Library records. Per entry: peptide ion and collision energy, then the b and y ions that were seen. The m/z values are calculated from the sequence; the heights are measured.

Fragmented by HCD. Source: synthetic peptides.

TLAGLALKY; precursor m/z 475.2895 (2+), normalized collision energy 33
182.081 : 13 = y1
215.139 : 92 = b2
286.176 : 7 = b3
310.176 : 75 = y2
343.198 : 5 = b4
423.260 : 23 = y3
456.282 : 2 = b5
494.297 : 19 = y4
527.319 : 3 = b6
607.381 : 6 = y5
664.403 : 29 = y6
735.440 : 100 = y7
848.524 : 6 = y8

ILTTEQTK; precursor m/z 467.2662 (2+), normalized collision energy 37
147.113 : 29 = y1
227.175 : 28 = b2
248.160 : 33 = y2
376.219 : 23 = y3
505.262 : 22 = y4
606.309 : 27 = y5
707.357 : 100 = y6
820.441 : 28 = y7

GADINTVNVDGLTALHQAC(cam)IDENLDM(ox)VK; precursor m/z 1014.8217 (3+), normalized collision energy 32
129.066 : 23 = b2
147.113 : 8 = y1
244.093 : 100 = b3
246.181 : 7 = y2
311.167 : 12 = y5²⁺
357.177 : 16 = b4
393.217 : 21 = y3
471.220 : 6 = b5
490.224 : 1 = y8²⁺
508.244 : 15 = y4
572.267 : 10 = b6
621.328 : 5 = y5
735.371 : 10 = y6
794.858 : 14 = y13²⁺
851.400 : 3 = y14²⁺
864.413 : 16 = y7
884.447 : 2 = b9
886.919 : 5 = y15²⁺
937.443 : 9 = y16²⁺
979.440 : 11 = y8
993.985 : 2 = y17²⁺
1022.496 : 24 = y18²⁺
1080.009 : 26 = y19²⁺
1092.524 : 7 = y9
1129.543 : 13 = y20²⁺
1154.547 : 20 = b22²⁺
1186.565 : 29 = y21²⁺
1236.099 : 12 = y22²⁺
1252.555 : 11 = y10
1286.623 : 14 = y23²⁺
1323.592 : 16 = y11
1325.624 : 2 = b25²⁺
1343.644 : 13 = y24²⁺
1451.651 : 11 = y12
1588.709 : 16 = y13
1701.793 : 5 = y14
1873.878 : 2 = y16

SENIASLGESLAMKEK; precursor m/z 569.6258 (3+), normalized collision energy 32
147.113 : 15 = y1
217.082 : 84 = b2
276.155 : 12 = y2
303.668 : 2 = y5²⁺
331.125 : 52 = b3
360.210 : 1 = y6²⁺
403.726 : 7 = y7²⁺
404.250 : 16 = y3
444.209 : 8 = b4
468.247 : 4 = y8²⁺
496.758 : 24 = y9²⁺
515.246 : 3 = b5
535.291 : 18 = y4
553.300 : 34 = y10²⁺
596.816 : 48 = y11²⁺
606.328 : 36 = y5
632.334 : 100 = y12²⁺
688.876 : 22 = y13²⁺
719.412 : 15 = y6
745.898 : 35 = y14²⁺
772.384 : 2 = b8
806.444 : 33 = y7
810.419 : 3 = y15²⁺
935.487 : 13 = y8
992.508 : 74 = y9
1105.592 : 16 = y10
1192.624 : 23 = y11
1263.661 : 29 = y12

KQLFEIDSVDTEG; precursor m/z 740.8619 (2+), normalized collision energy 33
205.082 : 58 = y2
257.161 : 35 = b2
306.130 : 58 = y3
370.245 : 85 = b3
380.224 : 8 = b6²⁺
421.157 : 12 = y4
437.737 : 15 = b7²⁺
517.313 : 62 = b4
588.301 : 4 = b10²⁺
638.825 : 12 = b11²⁺
646.356 : 100 = b5
759.440 : 85 = b6
874.467 : 62 = b7
961.499 : 77 = b8
1060.567 : 38 = b9
1175.594 : 46 = b10
1276.642 : 12 = b11

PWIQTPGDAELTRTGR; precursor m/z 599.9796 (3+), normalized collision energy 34
175.119 : 8 = y1
232.140 : 1 = y2
284.139 : 73 = b2
333.188 : 5 = y3
352.214 : 5 = y6²⁺
397.223 : 11 = b3
452.254 : 48 = y8²⁺
509.767 : 2 = y9²⁺
525.282 : 4 = b4
538.278 : 3 = y10²⁺
586.805 : 76 = y11²⁺
626.330 : 3 = b5
637.328 : 42 = y12²⁺
701.358 : 59 = y13²⁺
703.421 : 3 = y6
757.900 : 100 = y14²⁺
850.939 : 30 = y15²⁺
903.501 : 7 = y8
1018.528 : 2 = y9
1172.602 : 5 = y11